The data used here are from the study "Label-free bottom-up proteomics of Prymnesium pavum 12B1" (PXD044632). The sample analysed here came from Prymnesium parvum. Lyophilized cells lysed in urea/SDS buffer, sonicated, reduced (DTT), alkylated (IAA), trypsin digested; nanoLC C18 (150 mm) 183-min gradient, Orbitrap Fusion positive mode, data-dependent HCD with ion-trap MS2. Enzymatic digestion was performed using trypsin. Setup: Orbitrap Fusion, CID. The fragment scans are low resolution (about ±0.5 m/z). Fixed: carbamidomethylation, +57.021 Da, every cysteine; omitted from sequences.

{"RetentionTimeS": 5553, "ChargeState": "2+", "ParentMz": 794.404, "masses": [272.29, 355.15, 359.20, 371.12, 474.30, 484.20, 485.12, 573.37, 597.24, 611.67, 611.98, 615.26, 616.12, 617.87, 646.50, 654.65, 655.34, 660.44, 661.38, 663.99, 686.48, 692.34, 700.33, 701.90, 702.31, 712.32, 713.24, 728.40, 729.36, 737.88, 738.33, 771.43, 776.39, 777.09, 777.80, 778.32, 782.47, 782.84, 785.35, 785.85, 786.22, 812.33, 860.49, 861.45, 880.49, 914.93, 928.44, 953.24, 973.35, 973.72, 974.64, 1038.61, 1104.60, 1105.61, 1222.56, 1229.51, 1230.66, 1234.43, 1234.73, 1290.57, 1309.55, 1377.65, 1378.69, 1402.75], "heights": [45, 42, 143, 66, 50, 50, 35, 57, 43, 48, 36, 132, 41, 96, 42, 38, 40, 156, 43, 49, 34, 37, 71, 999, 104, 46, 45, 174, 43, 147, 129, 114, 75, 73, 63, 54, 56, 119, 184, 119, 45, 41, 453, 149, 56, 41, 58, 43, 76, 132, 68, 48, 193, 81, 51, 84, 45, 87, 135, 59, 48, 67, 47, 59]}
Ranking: {"LPSGEMIAESVDIAR": 0.99}
Mods: none
Chemical formula: C67H114N18O24S
Theoretical neutral mass: 1586.7974 Da
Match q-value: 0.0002
Protein's organism: Prymnesium parvum
Observed mass: 1586.793 Da
Order not fixed by the main ion series: A8-E9, I13-R15
Peak labels: 355.15 [b4]; 359.20 [y3]; 474.30 [y4]; 484.20 [b5]; 573.37 [y5]; 597.24 [b6-H2O]; 615.26 [b6]; 616.12 [b6 iso1]; 660.44 [y6]; 661.38 [y6 iso1]; 728.40 [b7]; 729.36 [b7 iso1]; 737.88 [y14 2+]; 771.43 [y7-H2O or a8]; 785.35 [prec-H2O 2+]; 860.49 [y8]; 861.45 [y8 iso1]; 928.44 [b9]; 973.72 [y9]; 974.64 [y9 iso1]; 1104.60 [y10]; 1105.61 [y10 iso1]; 1229.51 [b12]; 1230.66 [b12 iso1]; 1290.57 [y12]; 1377.65 [y13]; 1378.69 [y13 iso1]